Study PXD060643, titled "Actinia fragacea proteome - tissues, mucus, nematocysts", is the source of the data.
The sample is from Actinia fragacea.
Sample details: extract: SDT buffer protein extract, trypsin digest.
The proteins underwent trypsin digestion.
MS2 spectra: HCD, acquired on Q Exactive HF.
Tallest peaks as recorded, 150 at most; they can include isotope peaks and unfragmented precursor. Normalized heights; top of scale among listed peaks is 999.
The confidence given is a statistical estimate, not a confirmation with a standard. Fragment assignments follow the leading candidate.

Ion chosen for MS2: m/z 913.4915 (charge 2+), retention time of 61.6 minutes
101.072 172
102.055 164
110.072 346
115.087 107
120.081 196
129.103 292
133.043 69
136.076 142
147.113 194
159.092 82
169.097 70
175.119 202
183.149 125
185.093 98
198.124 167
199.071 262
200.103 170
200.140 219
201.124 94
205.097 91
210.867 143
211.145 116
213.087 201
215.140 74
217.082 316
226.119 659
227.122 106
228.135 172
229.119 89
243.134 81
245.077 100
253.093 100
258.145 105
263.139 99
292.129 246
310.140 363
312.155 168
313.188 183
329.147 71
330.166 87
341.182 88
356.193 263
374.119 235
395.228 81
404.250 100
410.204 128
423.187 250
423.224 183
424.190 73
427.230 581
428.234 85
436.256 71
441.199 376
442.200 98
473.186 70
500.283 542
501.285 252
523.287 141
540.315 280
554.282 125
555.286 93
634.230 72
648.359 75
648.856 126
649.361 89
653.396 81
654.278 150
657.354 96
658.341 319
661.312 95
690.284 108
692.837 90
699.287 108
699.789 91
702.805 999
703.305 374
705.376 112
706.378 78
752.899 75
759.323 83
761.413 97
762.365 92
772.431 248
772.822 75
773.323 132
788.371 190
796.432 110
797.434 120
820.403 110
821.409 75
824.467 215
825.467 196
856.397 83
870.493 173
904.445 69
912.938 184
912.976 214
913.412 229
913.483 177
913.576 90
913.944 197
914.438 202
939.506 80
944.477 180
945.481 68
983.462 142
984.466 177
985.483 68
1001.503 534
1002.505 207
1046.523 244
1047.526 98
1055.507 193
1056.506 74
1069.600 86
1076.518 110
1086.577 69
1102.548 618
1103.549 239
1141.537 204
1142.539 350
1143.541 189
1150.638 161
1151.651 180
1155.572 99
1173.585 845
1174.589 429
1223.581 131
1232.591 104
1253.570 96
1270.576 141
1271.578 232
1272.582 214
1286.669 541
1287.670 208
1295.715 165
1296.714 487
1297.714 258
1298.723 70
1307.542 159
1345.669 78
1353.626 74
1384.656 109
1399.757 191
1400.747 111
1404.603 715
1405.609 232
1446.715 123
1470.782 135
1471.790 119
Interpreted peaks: 175.119 (y1), 772.431 (y7), 944.477 (y9), 1001.503 (y10), 1102.548 (y11), 1173.585 (y12), 1286.669 (y13), 1399.757 (y14), 1470.782 (y15), 228.135 (b2), 356.193 (b3), 427.230 (b4), 540.315 (b5), 653.396 (b6), 984.466 (y10-NH3), 1155.572 (y12-H2O), 410.204 (b4-NH3), 523.287 (b5-NH3), 200.140 (a2), 313.188 (internal IQA), 329.147 (internal DVN), 101.072 (imm Q), 102.055 (imm E), 428.234 (b4+i), 945.481 (y9+i), 1002.505 (y10+i), 1103.549 (y11+i), 1174.589 (y12+i), 1287.670 (y13+i), 1471.790 (y15+i)
ID: NIQALIATGGDVNAAIER (prob. 0.99)
Formula: C77H132N24O27
Calculated monoisotopic mass: 1824.9694 Da
Mass error: -0.5 ppm
Observed mass: 1824.968 Da
Order not fixed by the main ion series: N1-I2, G10-D11, V12-E17